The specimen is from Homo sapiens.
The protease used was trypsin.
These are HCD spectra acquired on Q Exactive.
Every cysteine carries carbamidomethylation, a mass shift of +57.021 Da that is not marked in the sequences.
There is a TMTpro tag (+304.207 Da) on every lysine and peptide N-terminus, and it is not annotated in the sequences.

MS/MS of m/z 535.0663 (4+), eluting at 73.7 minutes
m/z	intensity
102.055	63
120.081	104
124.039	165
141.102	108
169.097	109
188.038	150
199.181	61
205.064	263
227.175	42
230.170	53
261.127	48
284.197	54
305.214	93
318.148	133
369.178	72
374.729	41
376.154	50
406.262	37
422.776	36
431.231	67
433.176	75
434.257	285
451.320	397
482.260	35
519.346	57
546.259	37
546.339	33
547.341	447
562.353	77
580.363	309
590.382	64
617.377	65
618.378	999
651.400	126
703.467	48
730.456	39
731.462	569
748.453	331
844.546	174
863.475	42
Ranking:
1. ELAILLGM[+15.9949]LDPAEK 0.99
Elemental formula: C84[13C]14H167N17[15N]4O28S
Calculated monoisotopic mass: 2136.2361 Da
Mass error: -0.0 ppm
Share of listed intensity explained: 87%
Cleavages seen: 10 of 13
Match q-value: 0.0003
From protein: Peroxiredoxin-6 (PRDX6, P30041)
Residues whose order the peaks leave open: L6-L9
Peak labels: y1 451.32, y2 580.36, y3 651.40, y4 748.45, y4(2+) 374.73, y5 863.48, b1 434.26, b2 547.34, b3 618.38, b4 731.46, b5 844.55, y2-H2O 562.35, a1 406.26, a2 519.35, a3 590.38, a4 703.47, PA-CO internal 141.10, PA internal 169.10, IL-CO internal 199.18, GM[+15.9949] internal 205.06, IL internal 227.18, M[+15.9949]L internal 261.13, LLG internal 284.20, LGM[+15.9949] internal 318.15, M[+15.9949]LD internal 376.15, LLGM[+15.9949] internal 431.23, GM[+15.9949]LD internal 433.18, E immonium 102.06, whole tag 305.21